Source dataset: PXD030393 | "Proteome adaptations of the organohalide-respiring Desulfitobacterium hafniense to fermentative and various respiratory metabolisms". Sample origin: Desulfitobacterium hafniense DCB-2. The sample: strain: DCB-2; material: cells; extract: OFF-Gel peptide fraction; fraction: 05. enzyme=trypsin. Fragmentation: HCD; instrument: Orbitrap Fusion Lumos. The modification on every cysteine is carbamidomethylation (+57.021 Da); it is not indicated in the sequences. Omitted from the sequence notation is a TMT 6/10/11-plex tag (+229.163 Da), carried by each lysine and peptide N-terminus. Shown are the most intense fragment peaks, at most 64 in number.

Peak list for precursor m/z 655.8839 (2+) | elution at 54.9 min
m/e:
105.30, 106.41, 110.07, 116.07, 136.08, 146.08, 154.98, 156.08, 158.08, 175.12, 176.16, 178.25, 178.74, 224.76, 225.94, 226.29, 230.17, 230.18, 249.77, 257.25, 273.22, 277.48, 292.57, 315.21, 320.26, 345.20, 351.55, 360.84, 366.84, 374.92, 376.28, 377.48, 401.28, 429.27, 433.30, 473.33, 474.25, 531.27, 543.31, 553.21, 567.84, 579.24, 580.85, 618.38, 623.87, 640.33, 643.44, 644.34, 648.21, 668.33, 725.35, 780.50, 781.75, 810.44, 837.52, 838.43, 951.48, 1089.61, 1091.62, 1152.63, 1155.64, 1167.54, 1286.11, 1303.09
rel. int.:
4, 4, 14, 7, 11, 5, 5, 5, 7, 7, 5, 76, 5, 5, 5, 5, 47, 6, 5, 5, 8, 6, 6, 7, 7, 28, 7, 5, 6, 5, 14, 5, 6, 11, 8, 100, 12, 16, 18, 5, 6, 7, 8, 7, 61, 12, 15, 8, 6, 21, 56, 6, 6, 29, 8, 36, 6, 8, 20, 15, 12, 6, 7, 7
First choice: DEGHGIPK (99%)
Calculated mass: 1309.7396 Da
Precursor error: +10.4 ppm
Bond coverage: 7 of 7
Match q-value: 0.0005
From protein: histidine kinase (Dhaf_3229, B8G1J5)
Observed mass: 1309.753 Da
Peak assignments: 110.07: immonium H | 230.17: whole tag | 345.20: b(1) | 376.28: y(1) | 473.33: y(2) | 474.25: b(2) | 531.27: b(3) | 640.33: a(4) | 643.44: y(4) | 668.33: b(4) | 725.35: b(5) | 780.50: y(5) | 810.44: a(6) | 837.52: y(6) | 838.43: b(6)